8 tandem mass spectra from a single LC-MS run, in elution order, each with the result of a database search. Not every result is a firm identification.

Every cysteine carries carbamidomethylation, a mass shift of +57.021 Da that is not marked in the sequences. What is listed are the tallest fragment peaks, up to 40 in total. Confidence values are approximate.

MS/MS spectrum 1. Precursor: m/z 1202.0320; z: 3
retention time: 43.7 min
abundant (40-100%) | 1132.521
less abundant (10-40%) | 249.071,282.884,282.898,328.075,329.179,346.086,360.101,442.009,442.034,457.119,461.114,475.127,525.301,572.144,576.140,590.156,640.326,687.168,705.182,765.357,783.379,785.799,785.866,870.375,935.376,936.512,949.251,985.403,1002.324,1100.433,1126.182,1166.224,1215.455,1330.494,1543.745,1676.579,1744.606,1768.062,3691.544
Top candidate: KAEPVDDDDDDDDDDDEEEDDEDDDDDEDDD 90%
Calculated mass: 3603.0852 Da; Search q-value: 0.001; Protein: High mobility group protein B2 (HMGB2, A0A671UQI4); Protein's organism: Sparus aurata
Labelled peaks:
y(5)-H2O: 590.156
internal DDDD: 461.114
y(6)-H2O: 705.182
b(3): 329.179
internal DDE: 360.101
b(5): 525.301
b(8): 870.375
y(2): 249.071
b(9): 985.403
b(10): 1100.433
y(4)-H2O: 475.127
b(11): 1215.455
y(3)-H2O: 346.086
b(6): 640.326
b(12): 1330.494

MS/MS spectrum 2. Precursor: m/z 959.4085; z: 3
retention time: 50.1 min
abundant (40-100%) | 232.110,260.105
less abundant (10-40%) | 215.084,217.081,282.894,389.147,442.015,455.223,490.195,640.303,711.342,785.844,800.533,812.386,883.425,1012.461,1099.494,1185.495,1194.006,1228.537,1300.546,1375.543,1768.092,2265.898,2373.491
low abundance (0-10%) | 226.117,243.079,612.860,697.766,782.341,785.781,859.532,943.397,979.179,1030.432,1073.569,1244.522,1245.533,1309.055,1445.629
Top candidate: CVETPQSEKDEESEESEATAGQHGEL 90%
Calculated mass: 2875.1938 Da; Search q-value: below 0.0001; Protein: Cysteine-rich with EGF-like domains 2 (CRELD2, A0A671TPY7); Protein's organism: Sparus aurata
Labelled peaks:
a(2): 232.110
b(2): 260.105
b(3): 389.147
y(22)^2: 1194.006
b(4): 490.195
y(4): 455.223
y(9): 883.425
y(8): 812.386
y(11): 1099.494
y(6): 640.303
y(7): 711.342
y(24)-NH3^2: 1300.546
y(22)-NH3^2: 1185.495
y(10): 1012.461
internal SE: 217.081
y(12): 1228.537
internal PQ: 226.117
y(23)^2: 1244.522
y(24)^2: 1309.055

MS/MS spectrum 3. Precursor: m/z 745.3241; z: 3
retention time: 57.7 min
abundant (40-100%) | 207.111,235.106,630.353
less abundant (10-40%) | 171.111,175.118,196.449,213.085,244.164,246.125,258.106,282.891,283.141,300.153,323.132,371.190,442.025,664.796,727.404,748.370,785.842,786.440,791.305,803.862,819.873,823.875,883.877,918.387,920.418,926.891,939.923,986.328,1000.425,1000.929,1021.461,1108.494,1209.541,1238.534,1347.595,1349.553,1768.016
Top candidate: AYFSCTSAHTSTGDGNAMVTR 90%
Calculated mass: 2232.9528 Da; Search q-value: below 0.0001; Protein: Succinate dehydrogenase [ubiquinone] flavoprotein subunit, mitochondrial (SDHA, A0A0F6MX15); Protein's organism: Sparus aurata
Labelled peaks:
a(2): 207.111
b(2): 235.106
y(7): 748.370
y(11): 1108.494
y(19)^2 isotope: 1000.929
y(18)^2: 926.891
y(1): 175.118
y(12): 1209.541
y(9): 920.418
y(19)^2: 1000.425
y(13)-H2O^2: 664.796
y(10): 1021.461

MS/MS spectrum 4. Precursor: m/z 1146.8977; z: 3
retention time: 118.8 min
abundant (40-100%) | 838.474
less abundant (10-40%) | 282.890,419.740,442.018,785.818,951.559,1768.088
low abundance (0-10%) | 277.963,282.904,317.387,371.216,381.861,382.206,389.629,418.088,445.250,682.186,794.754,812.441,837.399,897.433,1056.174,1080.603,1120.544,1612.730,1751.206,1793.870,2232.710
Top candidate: NLTAQNNQHVTATTLDAFSSDEELPPPVVSSR 60%; or none of these 40%
Labelled peaks:
y(8): 838.474
y(9): 951.559
y(8)^2: 419.740
y(7)^2: 371.216
y(10): 1080.603
b(10): 1120.544
b(4)-H2O: 382.206
b(17)^2: 897.433
b(17): 1793.870

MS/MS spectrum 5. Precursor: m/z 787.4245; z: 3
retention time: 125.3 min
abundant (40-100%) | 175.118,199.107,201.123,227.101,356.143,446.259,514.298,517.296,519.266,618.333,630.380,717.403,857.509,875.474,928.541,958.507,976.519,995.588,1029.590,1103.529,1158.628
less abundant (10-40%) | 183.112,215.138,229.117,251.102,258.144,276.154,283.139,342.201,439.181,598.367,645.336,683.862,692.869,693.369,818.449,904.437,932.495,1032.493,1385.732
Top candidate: PANVHVVTGTPEETANILAGLEK 90%
Calculated mass: 2359.2383 Da
Labelled peaks:
internal PE: 227.101
b(10): 976.519
y(6): 630.380
b(6): 618.333
y(8): 857.509
y(9): 928.541
y(5): 517.296
internal PEE: 356.143
b(10)-H2O: 958.507
y(4): 446.259
internal TP: 199.107
b(7): 717.403
y(10): 1029.590
y(11): 1158.628
b(9): 875.474
b(5): 519.266
internal VT: 201.123
y(20)^3: 693.369
y(13)^2: 692.869
y(2): 276.154
y(2)-H2O: 258.144
b(3): 283.139
y(13)-H2O^2: 683.862
b(8): 818.449
internal VT-H2O: 183.112
Probable co-eluting peptide: LDLMAQQMMPEIR (2+), giving y(1) 175.118, b(2) 229.117, b(3) 342.201, y(4) 514.298, y(5) 645.336, y(7) 904.437, y(8) 1032.493, y(9) 1103.529

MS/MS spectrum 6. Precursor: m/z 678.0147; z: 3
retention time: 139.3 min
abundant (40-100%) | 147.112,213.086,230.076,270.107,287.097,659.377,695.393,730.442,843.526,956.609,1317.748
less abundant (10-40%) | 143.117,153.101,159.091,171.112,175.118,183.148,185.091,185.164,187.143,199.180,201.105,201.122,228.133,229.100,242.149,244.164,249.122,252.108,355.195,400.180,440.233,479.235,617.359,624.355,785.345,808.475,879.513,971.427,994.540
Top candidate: GGLSTFFEAQDALAAIHQR 90%
Calculated mass: 2031.0174 Da; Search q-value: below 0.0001; Protein: Exocyst complex component 2 (EXOC2, A0A671VY31); Protein's organism: Sparus aurata
Labelled peaks:
y(6): 695.393
y(7): 808.475
y(1): 175.118
y(8): 879.513
b(3): 228.133
y(9): 994.540
y(3): 440.233
y(5): 624.355

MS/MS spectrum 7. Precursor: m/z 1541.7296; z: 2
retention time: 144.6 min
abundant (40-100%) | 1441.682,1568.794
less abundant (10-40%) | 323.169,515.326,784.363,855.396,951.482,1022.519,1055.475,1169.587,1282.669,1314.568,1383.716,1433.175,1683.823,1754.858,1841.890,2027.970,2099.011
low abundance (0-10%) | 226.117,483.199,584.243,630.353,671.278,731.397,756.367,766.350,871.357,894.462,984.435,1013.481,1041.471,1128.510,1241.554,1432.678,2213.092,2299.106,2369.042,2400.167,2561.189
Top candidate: AEPPQCTSLAWSADGQTLFAGYTDNLIR 99%
Calculated mass: 3081.4502 Da; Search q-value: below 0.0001; Protein: Small ribosomal subunit protein RACK1 (RACK1, A0A671VDH3); Protein's organism: Sparus aurata
Labelled peaks:
y(26)^2: 1441.682
y(14): 1568.794
y(17): 1841.890
y(4): 515.326
y(18): 2027.970
y(10): 1169.587
y(9): 1022.519
y(19): 2099.011
y(8): 951.482
y(26)-NH3^2: 1433.175
internal PPQ: 323.169
b(10): 1055.475
y(15): 1683.823
y(12): 1383.716
y(16): 1754.858
y(11): 1282.669
internal PPQCT: 584.243
b(9): 984.435
internal PPQC: 483.199
y(26)-H2O^2: 1432.678
y(6): 731.397
internal PQ: 226.117
y(21): 2299.106
b(11): 1241.554
y(7): 894.462
internal PPQCTS: 671.278
y(5): 630.353
b(8): 871.357
y(22): 2400.167

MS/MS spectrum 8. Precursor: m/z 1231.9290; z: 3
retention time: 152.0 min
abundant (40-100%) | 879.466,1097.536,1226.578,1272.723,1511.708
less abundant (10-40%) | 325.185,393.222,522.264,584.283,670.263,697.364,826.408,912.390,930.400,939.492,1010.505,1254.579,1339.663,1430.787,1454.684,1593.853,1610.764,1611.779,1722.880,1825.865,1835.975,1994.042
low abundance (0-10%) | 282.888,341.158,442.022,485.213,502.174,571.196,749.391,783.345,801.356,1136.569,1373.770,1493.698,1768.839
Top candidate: ISVDDDGVEPQVCVIELGGTVGDIESMPFIEAFR 90%
Calculated mass: 3692.7590 Da; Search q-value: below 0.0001; Protein: CTP synthase (CTPS1, A0A671WKC8); Protein's organism: Sparus aurata
Labelled peaks:
y(7): 879.466
y(13): 1511.708
y(10): 1226.578
y(9): 1097.536
b(9): 930.400
y(4): 522.264
y(11): 1339.663
y(3): 393.222
y(12): 1454.684
internal PQV: 325.185
y(8): 1010.505
y(17): 1825.865
y(14) isotope: 1611.779
internal PQVCVI: 697.364
internal PQVCV: 584.283
b(12): 1254.579
b(9)-H2O: 912.390
y(14): 1610.764
b(8)-H2O: 783.345
b(8): 801.356
y(16): 1768.839
internal PQVC: 485.213
y(13)-H2O: 1493.698

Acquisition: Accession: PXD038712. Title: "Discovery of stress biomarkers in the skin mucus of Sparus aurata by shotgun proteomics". The sample was sourced from Sparus aurata. Experimental condition: material: skin mucus; treatment: hypoxia. Enzyme: trypsin. Acquisition was done on Q Exactive.